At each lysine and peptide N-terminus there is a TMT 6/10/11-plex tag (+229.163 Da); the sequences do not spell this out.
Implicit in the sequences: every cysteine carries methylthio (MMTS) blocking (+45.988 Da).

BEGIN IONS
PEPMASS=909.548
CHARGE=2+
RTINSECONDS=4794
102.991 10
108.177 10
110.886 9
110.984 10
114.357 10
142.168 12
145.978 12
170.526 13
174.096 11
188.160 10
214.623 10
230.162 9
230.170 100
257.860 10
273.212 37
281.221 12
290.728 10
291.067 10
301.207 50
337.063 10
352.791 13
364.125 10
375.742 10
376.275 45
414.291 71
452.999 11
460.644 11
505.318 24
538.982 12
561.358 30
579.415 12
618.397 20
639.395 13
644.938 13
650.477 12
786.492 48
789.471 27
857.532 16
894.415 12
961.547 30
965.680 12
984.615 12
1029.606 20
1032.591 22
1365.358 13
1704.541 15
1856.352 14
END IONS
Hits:
#1 ALFLDTAAPAIEK [99%]
Modified residues: only the fixed ones; Elemental formula: C79[13C]8H142N16[15N]2O23; Share of listed intensity explained: 59%; Bond coverage: 9 of 12; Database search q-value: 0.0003; Protein match: Mitochondrial ribosomal protein L41 (MRPL41, G1SQS5); Location: 88-100; Taxon: Oryctolagus cuniculus; Precursor neutral mass: 1817.081 Da
Explained peaks:
376.275  y1
505.318  y2
618.397  y3
786.492  y5
857.532  y6
1029.606  y8
301.207  b1
414.291  b2
561.358  b3
789.471  b5
961.547  b7
1032.591  b8
273.212  a1
230.170  cleaved tag

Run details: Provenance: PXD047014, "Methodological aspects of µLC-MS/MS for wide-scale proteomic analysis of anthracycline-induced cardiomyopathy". This one is from Oryctolagus cuniculus. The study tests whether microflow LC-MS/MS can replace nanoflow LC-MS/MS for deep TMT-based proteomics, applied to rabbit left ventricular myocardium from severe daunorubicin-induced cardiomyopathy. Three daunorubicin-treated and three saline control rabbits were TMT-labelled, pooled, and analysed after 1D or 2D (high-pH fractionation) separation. Experimental condition: strain: New Zealand White; material: left ventricular myocardium; tmt channels: daunorubicin-treated and saline control, 3 animals each. Peptides were generated by digestion with trypsin. MS instrument: Q Exactive | fragmentation: HCD.